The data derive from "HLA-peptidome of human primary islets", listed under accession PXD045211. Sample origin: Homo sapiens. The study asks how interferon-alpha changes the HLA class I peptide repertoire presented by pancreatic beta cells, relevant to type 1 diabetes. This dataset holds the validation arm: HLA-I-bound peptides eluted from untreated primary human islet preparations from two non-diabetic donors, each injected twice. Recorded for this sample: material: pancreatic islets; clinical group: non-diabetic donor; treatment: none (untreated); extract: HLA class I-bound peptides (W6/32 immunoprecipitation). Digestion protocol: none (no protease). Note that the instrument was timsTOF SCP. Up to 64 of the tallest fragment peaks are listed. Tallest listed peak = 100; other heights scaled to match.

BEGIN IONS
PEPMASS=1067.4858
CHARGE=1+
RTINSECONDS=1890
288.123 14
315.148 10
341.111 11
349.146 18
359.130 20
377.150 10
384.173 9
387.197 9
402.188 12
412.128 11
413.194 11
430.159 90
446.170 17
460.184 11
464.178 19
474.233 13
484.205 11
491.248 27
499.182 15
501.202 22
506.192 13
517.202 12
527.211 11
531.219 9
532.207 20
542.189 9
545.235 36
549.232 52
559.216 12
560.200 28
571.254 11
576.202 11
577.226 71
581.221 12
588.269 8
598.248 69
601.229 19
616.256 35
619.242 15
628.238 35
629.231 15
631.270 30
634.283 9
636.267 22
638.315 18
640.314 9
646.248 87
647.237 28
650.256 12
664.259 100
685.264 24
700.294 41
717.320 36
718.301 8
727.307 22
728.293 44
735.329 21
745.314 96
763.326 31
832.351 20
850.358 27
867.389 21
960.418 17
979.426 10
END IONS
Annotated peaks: 491.25 [y5], 638.32 [y6], 867.39 [y8], 430.16 [b4], 577.23 [b5], 664.26 [b6], 763.33 [b7], 850.36 [b8], 735.33 [y7-H2O], 559.22 [b5-H2O], 560.20 [b5-NH3], 646.25 [b6-H2O], 647.24 [b6-NH3], 745.31 [b7-H2O], 832.35 [b8-H2O], 960.42 [b9-H2O], 549.23 [a5], 636.27 [a6], 377.15 [internal-NDF], 464.18 [internal-NDFS], 506.19 [internal-ENDF]
Proposed peptide: AENDFSVSQA
Match confidence: 0.99
Modified residues: none
Monoisotopic mass: 1066.4567 Da
Precursor mass error: +20.4 ppm
Bond coverage: 6 of 9
Protein match: ATP-binding cassette sub-family F member 1 (ABCF1, Q8NE71)
Residues: 280-289
Observed mass: 1066.479 Da
Residues whose order the peaks leave open: A1-E2, N3-D4, Q9-A10